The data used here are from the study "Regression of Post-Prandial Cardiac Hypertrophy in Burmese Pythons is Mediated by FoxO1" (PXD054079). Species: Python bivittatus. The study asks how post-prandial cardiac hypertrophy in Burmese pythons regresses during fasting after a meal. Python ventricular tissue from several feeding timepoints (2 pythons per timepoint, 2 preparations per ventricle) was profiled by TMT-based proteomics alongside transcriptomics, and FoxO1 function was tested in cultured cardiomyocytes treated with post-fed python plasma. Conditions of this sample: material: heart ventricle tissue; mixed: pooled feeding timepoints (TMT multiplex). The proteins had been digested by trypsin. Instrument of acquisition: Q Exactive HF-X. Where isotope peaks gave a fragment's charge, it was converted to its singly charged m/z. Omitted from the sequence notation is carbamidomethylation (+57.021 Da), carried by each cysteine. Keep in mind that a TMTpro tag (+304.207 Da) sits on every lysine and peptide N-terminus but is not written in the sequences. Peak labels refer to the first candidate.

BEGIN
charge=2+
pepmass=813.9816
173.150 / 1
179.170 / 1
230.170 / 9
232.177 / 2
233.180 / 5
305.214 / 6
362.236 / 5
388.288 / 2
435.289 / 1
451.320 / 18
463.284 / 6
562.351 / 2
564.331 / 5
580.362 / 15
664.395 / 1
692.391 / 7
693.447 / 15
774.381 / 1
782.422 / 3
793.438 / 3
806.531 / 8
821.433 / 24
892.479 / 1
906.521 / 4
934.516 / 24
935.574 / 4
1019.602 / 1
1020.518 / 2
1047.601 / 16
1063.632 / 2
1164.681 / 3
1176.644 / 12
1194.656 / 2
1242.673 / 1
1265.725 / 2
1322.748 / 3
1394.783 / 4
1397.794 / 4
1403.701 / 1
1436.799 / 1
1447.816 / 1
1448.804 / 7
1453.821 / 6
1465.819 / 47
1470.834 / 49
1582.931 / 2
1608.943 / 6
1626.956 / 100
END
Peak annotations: 451.320 -> y1 | 580.362 -> y2 | 693.447 -> y3 | 806.531 -> y4 | 935.574 -> y5 | 1063.632 -> y6 | 1164.681 -> y7 | 1265.725 -> y8 | 362.236 -> b1 | 463.284 -> b2 | 564.331 -> b3 | 692.391 -> b4 | 821.433 -> b5 | 934.516 -> b6 | 1047.601 -> b7 | 1176.644 -> b8 | 562.351 -> y2-H2O | 435.289 -> a2 | 664.395 -> a4 | 793.438 -> a5 | 906.521 -> a6 | 1019.602 -> a7 | 1626.956 -> prec | 305.214 -> cleaved tag
Sequences that fit:
1) GTTQEIIEK: high, 99%
Modified residues: only the fixed ones
Calculated mass: 1625.9485 Da
Intensity explained: 64%
Bond coverage: 8 of 8
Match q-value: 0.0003
Protein match: Phytanoyl-CoA dioxygenase, peroxisomal (PHYH, A0A9F2QXK4)
Residues: 194-202
Taxon: Python bivittatus
Neutral mass: 1625.949 Da
Stretches of unproven order: none